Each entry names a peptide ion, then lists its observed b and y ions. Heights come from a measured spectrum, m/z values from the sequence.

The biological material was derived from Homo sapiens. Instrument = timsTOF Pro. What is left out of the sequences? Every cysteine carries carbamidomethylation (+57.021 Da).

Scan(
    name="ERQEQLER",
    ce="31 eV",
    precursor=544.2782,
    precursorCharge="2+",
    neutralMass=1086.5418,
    peak_list=[(286.1510, 6035, "b2"), (304.1616, 2305, "y2"), (414.2096, 3225, "b3"), (417.2456, 3503, "y3"), (543.2521, 7974, "b4"), (545.3042, 7559, "y4"), (671.3107, 9492, "b5"), (674.3468, 10000, "y5"), (784.3948, 3733, "b6"), (802.4053, 8892, "y6"), (913.4374, 8892, "b7")]
)

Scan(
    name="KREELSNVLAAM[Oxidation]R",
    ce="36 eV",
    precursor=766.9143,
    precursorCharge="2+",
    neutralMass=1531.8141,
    peak_list=[(393.1915, 3035, "y3"), (414.2459, 2500, "b3"), (543.2885, 4019, "b4"), (656.3726, 3750, "b5"), (676.3810, 2322, "y6"), (743.4046, 10000, "b6"), (990.5401, 1875, "y9"), (1358.7097, 3840, "b12")]
)

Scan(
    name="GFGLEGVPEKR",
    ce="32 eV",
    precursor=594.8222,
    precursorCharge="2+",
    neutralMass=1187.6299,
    peak_list=[(205.0972, 4329, "b2"), (262.1186, 3135, "b3"), (303.2139, 1940, "y2"), (375.2027, 1567, "b4"), (529.3093, 10000, "y4"), (628.3777, 4031, "y5"), (685.3992, 4180, "y6"), (814.4418, 5747, "y7"), (984.5472, 3806, "y9")]
)

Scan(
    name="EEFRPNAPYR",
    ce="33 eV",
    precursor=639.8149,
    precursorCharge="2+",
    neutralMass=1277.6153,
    peak_list=[(338.1823, 8618, "y2"), (435.2350, 3936, "y3"), (506.2722, 5107, "y4"), (562.2620, 5215, "b4"), (620.3151, 10000, "y5"), (717.3679, 7446, "y6"), (844.3948, 4788, "b7"), (1104.5109, 4043, "b9")]
)

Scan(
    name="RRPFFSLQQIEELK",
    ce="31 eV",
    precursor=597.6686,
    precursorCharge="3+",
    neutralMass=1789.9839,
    peak_list=[(260.1969, 4360, "y2"), (313.2095, 2330, "b2"), (389.2395, 1954, "y3"), (396.2192, 1053, "b6++"), (444.2453, 3271, "y7++"), (452.7612, 4473, "b7++"), (500.7873, 2218, "y8++"), (516.7905, 3196, "b8++"), (518.2820, 2294, "y4"), (580.8198, 10000, "b9++"), (631.3661, 1880, "y5"), (637.3618, 2068, "b10++"), (691.3718, 451, "y11++"), (701.8831, 902, "b11++"), (704.3991, 827, "b5"), (759.4247, 2256, "y6"), (766.4044, 8945, "b12++"), (791.4311, 2068, "b6"), (822.9465, 3572, "b13++"), (887.4833, 2668, "y7"), (904.5152, 1766, "b7")]
)